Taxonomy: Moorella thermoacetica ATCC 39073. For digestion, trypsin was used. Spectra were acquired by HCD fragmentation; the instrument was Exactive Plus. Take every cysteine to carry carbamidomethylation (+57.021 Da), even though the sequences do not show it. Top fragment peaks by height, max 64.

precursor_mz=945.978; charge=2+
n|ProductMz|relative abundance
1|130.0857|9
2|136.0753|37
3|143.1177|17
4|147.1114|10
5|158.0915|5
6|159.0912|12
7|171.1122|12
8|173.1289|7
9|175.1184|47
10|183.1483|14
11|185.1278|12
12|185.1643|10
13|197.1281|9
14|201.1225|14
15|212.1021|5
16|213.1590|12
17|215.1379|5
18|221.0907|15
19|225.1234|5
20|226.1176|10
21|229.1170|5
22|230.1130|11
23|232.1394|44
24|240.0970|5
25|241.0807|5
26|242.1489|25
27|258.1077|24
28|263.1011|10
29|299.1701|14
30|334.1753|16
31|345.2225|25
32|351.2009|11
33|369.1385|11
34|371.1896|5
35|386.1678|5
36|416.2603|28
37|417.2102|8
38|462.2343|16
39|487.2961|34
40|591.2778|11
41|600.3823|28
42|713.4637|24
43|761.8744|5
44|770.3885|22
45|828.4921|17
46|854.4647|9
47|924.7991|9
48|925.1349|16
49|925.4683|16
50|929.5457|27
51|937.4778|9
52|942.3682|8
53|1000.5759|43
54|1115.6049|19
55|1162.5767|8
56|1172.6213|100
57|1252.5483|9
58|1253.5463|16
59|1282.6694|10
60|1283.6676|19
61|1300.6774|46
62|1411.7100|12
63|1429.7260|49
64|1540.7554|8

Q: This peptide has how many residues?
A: 18 amino acid residues.

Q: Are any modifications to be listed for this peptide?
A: None to report.

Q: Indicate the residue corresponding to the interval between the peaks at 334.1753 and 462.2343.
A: That is a gap of 128.0590, so it matches glutamine (Q) (residue mass 128.0586).

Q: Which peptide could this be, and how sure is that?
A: YGIQEQGDATDILAAIGR
How sure: secure
Competing matches: none found

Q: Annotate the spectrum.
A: 136.0753 immonium Y, 143.1177 internal-GI-28, 158.0915 y1-17, 171.1122 internal-GI, 175.1184 y1, 185.1278 internal-LA, 201.1225 internal-DI-28, 221.0907 b2, 229.1170 internal-DI, 230.1130 internal-QE-28, 232.1394 y2, 240.0970 internal-QE-18, 242.1489 internal-IQ, 258.1077 internal-QE, 299.1701 internal-GIQ, 334.1753 b3, 345.2225 y3, 371.1896 internal-IQE, 386.1678 internal-QEQ, 416.2603 y4, 462.2343 b4, 487.2961 y5, 591.2778 b5, 600.3823 y6, 713.4637 y7, 770.3885 y15-18^2, 828.4921 y8, 929.5457 y9, 937.4778 prec-17^2, 1000.5759 y10, 1115.6049 y11, 1172.6213 y12, 1282.6694 y13-18, 1283.6676 y13-17, 1300.6774 y13, 1411.7100 y14-18, 1429.7260 y14, 1540.7554 y15-17

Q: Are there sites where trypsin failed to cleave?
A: None were missed.

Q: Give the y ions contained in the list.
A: y1, y2, y3, y4, y5, y6, y7, y8, y9, y10, y11, y12, y13 and y14.

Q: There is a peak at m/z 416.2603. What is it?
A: The ion at m/z 416.2603 is y4, corresponding to the last 4 residues (AIGR), charge 1+.

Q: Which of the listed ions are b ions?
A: b2, b3, b4 and b5.